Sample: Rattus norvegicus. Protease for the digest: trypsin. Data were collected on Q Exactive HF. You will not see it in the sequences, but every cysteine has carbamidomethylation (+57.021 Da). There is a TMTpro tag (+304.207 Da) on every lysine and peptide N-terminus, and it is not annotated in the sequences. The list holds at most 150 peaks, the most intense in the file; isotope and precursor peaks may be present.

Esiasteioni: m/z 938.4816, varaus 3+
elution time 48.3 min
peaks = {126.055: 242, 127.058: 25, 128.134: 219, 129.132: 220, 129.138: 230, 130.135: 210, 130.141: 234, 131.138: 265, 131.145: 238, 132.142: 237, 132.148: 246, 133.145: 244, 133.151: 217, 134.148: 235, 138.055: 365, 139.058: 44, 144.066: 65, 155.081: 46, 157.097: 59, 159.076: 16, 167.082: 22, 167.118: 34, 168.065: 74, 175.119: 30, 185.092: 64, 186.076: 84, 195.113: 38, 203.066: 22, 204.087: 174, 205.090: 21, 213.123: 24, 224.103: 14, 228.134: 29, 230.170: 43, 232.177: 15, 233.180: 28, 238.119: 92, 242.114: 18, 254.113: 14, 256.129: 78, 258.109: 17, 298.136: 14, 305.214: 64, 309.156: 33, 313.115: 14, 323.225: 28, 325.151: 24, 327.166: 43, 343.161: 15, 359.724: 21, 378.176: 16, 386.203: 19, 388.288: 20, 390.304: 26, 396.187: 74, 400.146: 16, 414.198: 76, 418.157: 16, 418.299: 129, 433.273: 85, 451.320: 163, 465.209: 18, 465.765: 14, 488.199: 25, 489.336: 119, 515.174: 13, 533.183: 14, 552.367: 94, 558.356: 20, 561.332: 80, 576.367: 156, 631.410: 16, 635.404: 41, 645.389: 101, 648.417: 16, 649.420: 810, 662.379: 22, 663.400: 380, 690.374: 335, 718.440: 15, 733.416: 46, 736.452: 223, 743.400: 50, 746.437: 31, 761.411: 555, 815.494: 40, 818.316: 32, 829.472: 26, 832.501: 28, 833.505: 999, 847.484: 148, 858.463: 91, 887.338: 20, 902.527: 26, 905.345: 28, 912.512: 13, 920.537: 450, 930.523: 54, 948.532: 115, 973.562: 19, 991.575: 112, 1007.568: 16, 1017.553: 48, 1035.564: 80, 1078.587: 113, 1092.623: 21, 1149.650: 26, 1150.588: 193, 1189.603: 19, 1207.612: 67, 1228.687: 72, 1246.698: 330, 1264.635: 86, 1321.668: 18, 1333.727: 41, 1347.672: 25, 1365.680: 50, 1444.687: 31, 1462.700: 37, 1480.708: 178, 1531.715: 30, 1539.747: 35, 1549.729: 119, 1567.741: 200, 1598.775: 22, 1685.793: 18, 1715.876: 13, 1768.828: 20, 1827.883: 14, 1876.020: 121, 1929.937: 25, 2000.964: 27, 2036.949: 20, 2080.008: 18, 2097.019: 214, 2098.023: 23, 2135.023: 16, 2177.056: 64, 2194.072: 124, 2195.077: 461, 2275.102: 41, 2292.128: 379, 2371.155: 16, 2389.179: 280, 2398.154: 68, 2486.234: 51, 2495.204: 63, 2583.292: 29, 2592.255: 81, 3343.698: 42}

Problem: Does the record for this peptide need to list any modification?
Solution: Modifications to report: none.

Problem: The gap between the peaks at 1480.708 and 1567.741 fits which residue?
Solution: Peak-to-peak difference 87.033; matches serine (S), residue mass 87.032.

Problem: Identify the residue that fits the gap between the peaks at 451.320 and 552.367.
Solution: A difference of 101.047 is observed; it matches threonine (T), residue mass 101.048.

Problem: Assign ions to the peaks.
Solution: 833.505 y5; 649.420 y3; 920.537 y6; 663.400 b4; 1246.698 y10; 131.138 reporter ion; 132.148 reporter ion; 133.145 reporter ion; 131.145 reporter ion; 132.142 reporter ion; 134.148 reporter ion; 130.141 reporter ion; 129.138 reporter ion; 736.452 y4; 129.132 reporter ion; 128.134 reporter ion; 133.151 reporter ion; 130.135 reporter ion; 1567.741 b14; 1150.588 b9; 1480.708 b13; 451.320 y1; 576.367 b3; 847.484 b6; 418.299 b1; 1549.729 b14-H2O; 489.336 b2; 948.532 b7; 991.575 y7; 645.389 b4-H2O; 552.367 y2; 238.119 internal PGT-H2O; 1264.635 b11; 1035.564 b8; 256.129 internal PGT; 414.198 internal PGTAS; 1228.687 y10-H2O; 1207.612 b10; 185.092 internal SP; 305.214 cleaved tag; 157.097 internal SP-CO; 930.523 b7-H2O; 1365.680 b12; 1017.553 b8-H2O; 155.081 internal PG; 327.166 internal PGTA; 1333.727 y11; 635.404 a4; 815.494 y5-H2O; 1462.700 b13-H2O; 1539.747 a14; 829.472 b6-H2O; 1149.650 y9; 902.527 y6-H2O; 390.304 a1; 488.199 internal PSTSD; 1347.672 b12-H2O; 203.066 internal SD; 167.082 internal SP-H2O; 1092.623 y8; 359.724 y4-H2O^2; 2036.949 y19-NH3; 558.356 b3-H2O; 1189.603 b10-H2O; 973.562 y7-H2O; 242.114 internal SPG; 631.410 y3-H2O; 159.076 internal AS; 1007.568 a8; 343.161 internal ASSP; 718.440 y4-H2O; 224.103 internal SPG-H2O

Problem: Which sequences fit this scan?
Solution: LASSPSTSDGGTDSPGTASPSPTK
Assignment confidence: 99%

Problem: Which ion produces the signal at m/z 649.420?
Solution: It is y3 at m/z 649.420: the last 3 residues (PTK), charge 1+.

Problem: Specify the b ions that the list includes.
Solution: b1, b2, b3, b4, b6, b7, b8, b9, b10, b11, b12, b13 and b14.